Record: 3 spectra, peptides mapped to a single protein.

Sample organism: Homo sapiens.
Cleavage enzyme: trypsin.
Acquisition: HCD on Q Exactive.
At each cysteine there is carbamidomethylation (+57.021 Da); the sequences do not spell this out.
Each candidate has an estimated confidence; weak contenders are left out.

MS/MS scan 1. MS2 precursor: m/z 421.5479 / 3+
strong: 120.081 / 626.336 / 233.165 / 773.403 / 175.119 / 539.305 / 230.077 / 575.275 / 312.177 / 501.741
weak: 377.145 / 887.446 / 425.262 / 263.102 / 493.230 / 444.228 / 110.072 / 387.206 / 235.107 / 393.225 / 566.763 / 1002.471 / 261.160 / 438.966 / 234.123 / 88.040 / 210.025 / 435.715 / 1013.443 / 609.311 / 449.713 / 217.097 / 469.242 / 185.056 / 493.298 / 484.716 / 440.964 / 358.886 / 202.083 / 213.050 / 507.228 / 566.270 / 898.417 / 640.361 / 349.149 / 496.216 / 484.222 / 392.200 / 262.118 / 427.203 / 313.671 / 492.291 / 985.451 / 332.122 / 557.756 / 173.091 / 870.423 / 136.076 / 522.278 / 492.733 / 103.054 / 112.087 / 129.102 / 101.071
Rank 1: IFDNFSNLHR
Chance of being right: 0.99
Ion assignments: 175.12 -> y1; 312.18 -> y2; 425.26 -> y3; 539.31 -> y4; 626.34 -> y5; 313.67 -> y5++; 773.40 -> y6; 387.21 -> y6++; 887.45 -> y7; 444.23 -> y7++; 1002.47 -> y8; 501.74 -> y8++; 575.28 -> y9++; 261.16 -> b2; 522.28 -> y4-NH3; 609.31 -> y5-NH3; 870.42 -> y7-NH3; 435.72 -> y7-NH3++; 985.45 -> y8-NH3; 492.73 -> y8-H2O++; 493.23 -> y8-NH3++; 566.27 -> y9-H2O++; 566.76 -> y9-NH3++; 233.17 -> a2; 202.08 -> SN internal; 217.10 -> FS-H2O internal; 230.08 -> DN internal; 234.12 -> NF-CO internal; 235.11 -> FS internal; 262.12 -> NF internal; 263.10 -> FD internal; 349.15 -> NFS internal; 377.15 -> FDN internal; 88.04 -> imm. D; 110.07 -> imm. H; 112.09 -> imm. R-NH3; 120.08 -> imm. F

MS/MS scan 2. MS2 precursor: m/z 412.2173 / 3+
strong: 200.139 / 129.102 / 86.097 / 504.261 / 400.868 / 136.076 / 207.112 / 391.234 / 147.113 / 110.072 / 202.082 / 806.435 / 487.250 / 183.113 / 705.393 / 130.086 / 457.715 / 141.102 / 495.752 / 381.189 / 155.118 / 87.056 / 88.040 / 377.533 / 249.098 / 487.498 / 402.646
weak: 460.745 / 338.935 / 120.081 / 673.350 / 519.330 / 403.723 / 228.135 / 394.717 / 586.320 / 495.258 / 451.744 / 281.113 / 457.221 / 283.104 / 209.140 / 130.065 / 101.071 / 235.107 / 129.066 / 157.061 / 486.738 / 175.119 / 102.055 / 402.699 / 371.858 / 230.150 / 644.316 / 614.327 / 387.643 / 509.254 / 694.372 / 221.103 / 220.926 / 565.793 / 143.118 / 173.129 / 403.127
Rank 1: NISNTGEKPFK
Chance of being right: 0.99
Ion assignments: 147.11 -> y1; 391.23 -> y3; 519.33 -> y4; 705.39 -> y6; 806.44 -> y7; 403.72 -> y7++; 460.75 -> y8++; 504.26 -> y9++; 228.14 -> b2; 129.10 -> y1-H2O; 130.09 -> y1-NH3; 394.72 -> y7-H2O++; 451.74 -> y8-H2O++; 495.26 -> y9-H2O++; 495.75 -> y9-NH3++; 87.06 -> a1; 200.14 -> a2; 202.08 -> SN internal; 86.10 -> imm. L/I; 102.06 -> imm. E; 120.08 -> imm. F

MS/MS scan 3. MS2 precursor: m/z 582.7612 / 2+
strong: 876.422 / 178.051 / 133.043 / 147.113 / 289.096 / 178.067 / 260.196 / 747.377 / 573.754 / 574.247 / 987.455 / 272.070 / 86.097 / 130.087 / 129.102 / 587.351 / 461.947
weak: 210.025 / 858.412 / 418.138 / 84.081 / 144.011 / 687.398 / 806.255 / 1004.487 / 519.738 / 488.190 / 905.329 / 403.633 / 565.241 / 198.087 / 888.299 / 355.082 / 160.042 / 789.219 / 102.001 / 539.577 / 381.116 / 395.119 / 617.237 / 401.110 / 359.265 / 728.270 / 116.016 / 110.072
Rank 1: CQECNNVIK
Chance of being right: 0.99
Ion assignments: 147.11 -> y1; 260.20 -> y2; 359.27 -> y3; 587.35 -> y5; 747.38 -> y6; 876.42 -> y7; 1004.49 -> y8; 289.10 -> b2; 418.14 -> b3; 806.26 -> b6; 905.33 -> b7; 129.10 -> y1-H2O; 130.09 -> y1-NH3; 858.41 -> y7-H2O; 987.46 -> y8-NH3; 272.07 -> b2-NH3; 401.11 -> b3-NH3; 888.30 -> b7-NH3; 133.04 -> a1; 573.75 -> parent-H2O++; 574.25 -> parent-NH3++; 488.19 -> CNNV internal; 84.08 -> imm. K-NH3; 86.10 -> imm. L/I

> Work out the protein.
Zinc finger protein 195 (ZNF195, O14628).

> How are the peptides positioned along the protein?
IFDNFSNLHR (224-233), NISNTGEKPFK (235-245), CQECNNVIK (302-310).

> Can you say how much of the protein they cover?
5% of the sequence (30 out of 629 residues).